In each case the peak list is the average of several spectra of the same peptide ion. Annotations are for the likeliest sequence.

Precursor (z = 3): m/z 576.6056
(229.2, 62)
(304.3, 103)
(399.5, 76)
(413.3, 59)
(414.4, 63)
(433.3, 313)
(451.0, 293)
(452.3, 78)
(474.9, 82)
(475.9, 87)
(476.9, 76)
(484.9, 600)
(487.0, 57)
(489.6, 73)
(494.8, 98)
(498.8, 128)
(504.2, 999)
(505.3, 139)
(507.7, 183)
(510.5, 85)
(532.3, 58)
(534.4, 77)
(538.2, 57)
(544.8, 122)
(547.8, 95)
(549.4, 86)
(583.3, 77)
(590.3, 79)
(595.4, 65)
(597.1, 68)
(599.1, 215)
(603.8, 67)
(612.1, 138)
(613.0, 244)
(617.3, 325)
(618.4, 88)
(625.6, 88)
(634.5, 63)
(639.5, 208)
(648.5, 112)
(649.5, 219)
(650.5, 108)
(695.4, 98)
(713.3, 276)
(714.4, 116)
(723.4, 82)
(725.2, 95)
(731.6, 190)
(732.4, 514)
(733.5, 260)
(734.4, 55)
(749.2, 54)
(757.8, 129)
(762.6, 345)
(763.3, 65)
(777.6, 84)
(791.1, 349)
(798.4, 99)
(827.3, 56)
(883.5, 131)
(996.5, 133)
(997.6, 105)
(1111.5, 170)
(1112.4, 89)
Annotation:
304.3 → y(2)
433.3 → y(3)
504.2 → y(4)
617.3 → y(5)
732.4 → y(6)
762.6 → y(13) 2+
791.1 → y(14) 2+
725.2 → b(6)
883.5 → b(8)
996.5 → b(9)
498.8 → b(9) 2+
1111.5 → b(10)
613.0 → b(11) 2+
648.5 → b(12) 2+
713.3 → b(13) 2+
777.6 → b(14) 2+
603.8 → b(11)-H2O 2+
639.5 → b(12)-H2O 2+
505.3 → y(4) 13C
618.4 → y(5) 13C
733.5 → y(6) 13C
997.6 → b(9) 13C
1112.4 → b(10) 13C
Best match: FGYGHYTGIDLAEER
Reliability: 99%
Modified residues: none
Formula: C78H110N20O25
From protein: Peptidoglycan D,D-transpeptidase MrdA (mrdA, P0AD65)
Species: Escherichia coli
Residues whose order the peaks leave open: Y3-Y6, T7-G8

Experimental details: The specimen is from Escherichia coli. Fragmentation type: CID. Fragment tolerance: 0.5 m/z.